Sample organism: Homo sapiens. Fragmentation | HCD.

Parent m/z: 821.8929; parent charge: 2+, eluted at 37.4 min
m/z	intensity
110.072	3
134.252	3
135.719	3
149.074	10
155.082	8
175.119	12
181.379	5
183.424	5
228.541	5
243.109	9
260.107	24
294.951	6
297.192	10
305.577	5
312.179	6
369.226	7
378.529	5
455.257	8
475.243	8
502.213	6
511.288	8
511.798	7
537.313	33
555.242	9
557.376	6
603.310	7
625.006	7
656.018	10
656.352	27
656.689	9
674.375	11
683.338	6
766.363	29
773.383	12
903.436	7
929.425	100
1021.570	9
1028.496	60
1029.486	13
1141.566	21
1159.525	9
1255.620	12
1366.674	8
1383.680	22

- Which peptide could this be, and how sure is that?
  - MQQNLVYYQYHR (prob. 99%)

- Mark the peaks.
  175.119 [y1], 312.179 [y2], 475.243 [y3], 766.363 [y5], 929.425 [y6], 1028.496 [y7], 1141.566 [y8], 1255.620 [y9], 1383.680 [y10], 260.107 [b2], 502.213 [b4], 243.109 [int QN], 110.072 [imm H]